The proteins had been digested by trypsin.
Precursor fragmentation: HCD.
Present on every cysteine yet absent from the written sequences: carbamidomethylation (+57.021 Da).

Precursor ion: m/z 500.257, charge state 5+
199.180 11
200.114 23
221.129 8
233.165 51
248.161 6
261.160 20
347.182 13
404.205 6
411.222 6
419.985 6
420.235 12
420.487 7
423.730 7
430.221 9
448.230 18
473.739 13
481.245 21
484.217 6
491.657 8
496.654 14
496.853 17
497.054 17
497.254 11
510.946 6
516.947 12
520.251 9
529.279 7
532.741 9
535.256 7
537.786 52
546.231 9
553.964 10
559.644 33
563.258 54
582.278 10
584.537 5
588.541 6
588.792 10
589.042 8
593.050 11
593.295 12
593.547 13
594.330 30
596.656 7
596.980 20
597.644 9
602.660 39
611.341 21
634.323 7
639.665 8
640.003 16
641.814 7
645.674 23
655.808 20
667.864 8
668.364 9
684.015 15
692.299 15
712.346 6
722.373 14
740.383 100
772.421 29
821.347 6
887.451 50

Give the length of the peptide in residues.
Its length is 20 residues.

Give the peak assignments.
[(423.730, "y7(2+)"), (481.245, "y8(2+)"), (537.786, "y9(2+)"), (594.330, "y10(2+)"), (667.864, "y11(2+)"), (559.644, "y14(3+)"), (602.660, "y15(3+)"), (645.674, "y16(3+)"), (684.015, "y17(3+)"), (200.114, "b1"), (347.182, "b2"), (448.230, "b3"), (563.258, "b4"), (692.299, "b5"), (821.347, "b6"), (532.741, "b8(2+)"), (582.278, "b9(2+)"), (655.808, "b10(2+)"), (712.346, "b11(2+)"), (430.221, "b3-H2O"), (546.231, "b4-NH3"), (420.235, "a3"), (496.654, "prec-H2O(5+)"), (496.853, "prec-NH3(5+)"), (233.165, "int(FL-CO)"), (261.160, "int(FL)"), (497.054, "prec-NH3(5+)+i"), (497.254, "prec-NH3(5+)+2i"), (668.364, "y11(2+)+i")]

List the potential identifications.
{"[+43.0058]-RFTDEESRVFLLDRGNTRDK": "99%"}

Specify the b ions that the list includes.
b1, b2, b3, b4, b5, b6, b8, b9, b10 and b11.

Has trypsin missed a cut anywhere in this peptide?
Count: 4. Location: after R1, R8, R14 and R18.

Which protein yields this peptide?
Bcl-2-associated transcription factor 1 (BCLAF1, Q9NYF8), residues 339 to 358.